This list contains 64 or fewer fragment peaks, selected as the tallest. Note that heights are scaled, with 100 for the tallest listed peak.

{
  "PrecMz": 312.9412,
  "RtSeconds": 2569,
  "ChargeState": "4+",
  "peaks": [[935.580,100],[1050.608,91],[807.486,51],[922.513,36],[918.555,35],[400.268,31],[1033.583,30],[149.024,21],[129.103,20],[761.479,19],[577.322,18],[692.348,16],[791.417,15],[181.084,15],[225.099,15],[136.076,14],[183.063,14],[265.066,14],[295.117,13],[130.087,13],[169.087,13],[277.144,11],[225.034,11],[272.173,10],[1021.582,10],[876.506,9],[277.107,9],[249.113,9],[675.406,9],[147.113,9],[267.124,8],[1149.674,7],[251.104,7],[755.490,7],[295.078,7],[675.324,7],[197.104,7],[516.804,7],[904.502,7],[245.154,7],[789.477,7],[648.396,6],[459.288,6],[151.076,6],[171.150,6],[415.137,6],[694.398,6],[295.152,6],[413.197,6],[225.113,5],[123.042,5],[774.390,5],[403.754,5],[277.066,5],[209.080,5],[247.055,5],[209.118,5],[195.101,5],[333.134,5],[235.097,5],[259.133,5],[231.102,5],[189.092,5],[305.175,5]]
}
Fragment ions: 129.103 y1-18 | 130.087 y1-17 | 136.076 imm. Y | 147.113 y1 | 171.150 a2 | 459.288 y7-18^2+ | 516.804 y8-18^2+ | 577.322 internal YRTR | 755.490 y6-17 | 918.555 y7-17 | 935.580 y7 | 1033.583 y8-17 | 1050.608 y8 | 1149.674 y9
Proposed sequence: VVDYRTRVLK (very likely, 90%)
Mods: none; Matched intensity: 41%; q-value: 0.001; From protein: Astrocytic phosphoprotein PEA-15 (PEA15, Q15121); Protein's organism: Homo sapiens; Precursor neutral mass: 1247.736 Da

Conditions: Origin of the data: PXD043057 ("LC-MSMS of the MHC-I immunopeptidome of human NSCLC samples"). Taxonomy: Homo sapiens. The sample: material: lung tumor tissue; clinical group: non-small cell lung carcinoma; extract: MHC class I immunoprecipitation (W6/32), eluted peptides. Note that the peptides were measured with no protease digestion. Spectra were acquired on orbitrap.